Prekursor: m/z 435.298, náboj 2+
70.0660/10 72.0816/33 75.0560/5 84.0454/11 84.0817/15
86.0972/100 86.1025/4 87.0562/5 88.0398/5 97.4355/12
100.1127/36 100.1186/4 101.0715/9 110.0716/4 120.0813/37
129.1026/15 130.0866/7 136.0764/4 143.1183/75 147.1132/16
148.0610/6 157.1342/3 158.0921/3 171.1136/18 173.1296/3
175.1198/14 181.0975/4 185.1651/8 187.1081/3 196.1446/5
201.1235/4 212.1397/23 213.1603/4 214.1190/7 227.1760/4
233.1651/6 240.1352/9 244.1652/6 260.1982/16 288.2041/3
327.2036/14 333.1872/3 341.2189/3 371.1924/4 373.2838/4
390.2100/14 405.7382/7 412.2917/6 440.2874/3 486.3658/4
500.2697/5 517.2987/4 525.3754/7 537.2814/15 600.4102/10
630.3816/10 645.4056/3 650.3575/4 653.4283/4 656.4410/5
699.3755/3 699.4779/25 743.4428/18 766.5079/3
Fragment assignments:
- 147.1132: y1
- 260.1982: y2
- 373.2838: y3
- 486.3658: y4
- 600.4102: y5
- 699.4779: y6
- 171.1136: b2
- 129.1026: y1-H2O
- 130.0866: y1-NH3
- 143.1183: a2
- 185.1651: int. IV-CO
- 213.1603: int. IV
- 214.1190: int. VN
- 227.1760: int. LI
- 327.2036: int. IVN
- 341.2189: int. NLI
- 440.2874: int. IVNL
- 72.0816: immonium V
- 84.0817: immonium K-NH3
- 86.0972: immonium L/I
- 87.0562: immonium N
Best hit: GIVNLILK
ID confidence: 0.50
Next best: GIVNILLK (confidence 0.50)

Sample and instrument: Source organism: Mus musculus. The sample was digested using trypsin. Spectra from Q Exactive Plus, fragmentation method HCD.